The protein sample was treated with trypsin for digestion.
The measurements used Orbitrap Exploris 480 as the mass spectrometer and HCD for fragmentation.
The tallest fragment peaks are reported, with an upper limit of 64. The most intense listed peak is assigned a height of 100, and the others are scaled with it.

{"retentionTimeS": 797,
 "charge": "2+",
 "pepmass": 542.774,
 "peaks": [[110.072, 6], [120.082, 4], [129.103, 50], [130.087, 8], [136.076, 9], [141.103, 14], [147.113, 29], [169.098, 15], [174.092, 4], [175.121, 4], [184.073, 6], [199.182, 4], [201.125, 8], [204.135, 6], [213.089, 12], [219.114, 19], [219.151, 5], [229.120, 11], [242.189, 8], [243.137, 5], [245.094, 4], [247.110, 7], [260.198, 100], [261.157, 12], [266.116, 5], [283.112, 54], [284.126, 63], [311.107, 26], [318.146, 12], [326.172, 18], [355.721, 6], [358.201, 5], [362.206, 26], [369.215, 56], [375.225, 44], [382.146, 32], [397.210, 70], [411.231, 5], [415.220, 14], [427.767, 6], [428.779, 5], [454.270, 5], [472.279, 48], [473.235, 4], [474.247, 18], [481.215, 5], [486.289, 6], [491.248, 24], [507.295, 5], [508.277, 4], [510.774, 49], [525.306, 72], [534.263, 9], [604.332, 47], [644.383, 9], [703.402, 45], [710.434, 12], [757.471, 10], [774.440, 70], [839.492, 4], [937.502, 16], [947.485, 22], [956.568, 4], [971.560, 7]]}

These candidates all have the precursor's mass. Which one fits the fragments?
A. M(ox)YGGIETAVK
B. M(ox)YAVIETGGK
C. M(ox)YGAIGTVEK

Pick B, M(ox)YAVIETGGK. Matching the b and y ions to the spectrum gives 4 for A, 12 for B and 5 for C.

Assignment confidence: confident
Interpreted peaks: y1 = 147.11; y2 = 204.14; y3 = 261.16; y4 = 362.21; y5 = 491.25; y6 = 604.33; y7 = 703.40; y8 = 774.44; y9 = 937.50; b2 = 311.11; b3 = 382.15; b4 = 481.22; y1-H2O = 129.10; y1-NH3 = 130.09; y5-H2O = 473.24; b2-CH4SO = 247.11; b3-CH4SO = 318.15; a2 = 283.11; p-CH4SO++ = 510.77; p-NH3++ = 534.26; Y immonium = 136.08